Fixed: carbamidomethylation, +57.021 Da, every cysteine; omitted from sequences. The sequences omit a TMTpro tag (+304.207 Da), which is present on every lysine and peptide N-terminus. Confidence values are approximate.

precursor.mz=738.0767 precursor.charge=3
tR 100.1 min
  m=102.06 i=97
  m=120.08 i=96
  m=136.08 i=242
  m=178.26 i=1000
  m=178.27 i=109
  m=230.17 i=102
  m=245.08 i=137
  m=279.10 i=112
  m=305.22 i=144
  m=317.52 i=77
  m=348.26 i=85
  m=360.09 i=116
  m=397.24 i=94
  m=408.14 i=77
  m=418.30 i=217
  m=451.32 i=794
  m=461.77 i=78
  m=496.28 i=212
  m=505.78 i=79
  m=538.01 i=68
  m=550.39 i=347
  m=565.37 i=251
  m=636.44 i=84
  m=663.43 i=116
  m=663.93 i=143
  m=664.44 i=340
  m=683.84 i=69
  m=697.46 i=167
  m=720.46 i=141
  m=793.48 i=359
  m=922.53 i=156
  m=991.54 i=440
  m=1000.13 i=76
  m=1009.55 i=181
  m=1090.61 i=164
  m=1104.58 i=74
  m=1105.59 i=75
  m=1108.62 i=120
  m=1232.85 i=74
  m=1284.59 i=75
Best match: IFVEESVYDEFVK, 0.99
Mods: only the fixed ones | Precursor error: +5.5 ppm | Cleavages seen: 10 of 12 | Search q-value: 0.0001 | Measured neutral mass: 2211.208 Da | Residues the ladder does not order: Y8-E10
Assignments: 102.06 = Imm-E, 120.08 = Imm-F, 136.08 = Imm-Y, 245.08 = int DE, 279.10 = int YD, 305.22 = whole tag, 408.14 = int YDE, 418.30 = b1, 451.32 = y1, 550.39 = y2, 565.37 = b2, 636.44 = a3, 664.44 = b3, 697.46 = y3, 793.48 = b4, 922.53 = b5, 991.54 = b6-H2O, 1009.55 = b6, 1090.61 = b7-H2O, 1104.58 = y6, 1105.59 = y6 iso1, 1108.62 = b7

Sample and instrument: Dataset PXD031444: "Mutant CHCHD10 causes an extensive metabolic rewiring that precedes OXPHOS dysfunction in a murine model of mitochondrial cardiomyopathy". organism=Mus musculus. Conditions of this sample: material: heart. Enzymatic digestion was performed using trypsin. Instrument: Orbitrap Fusion Lumos, HCD.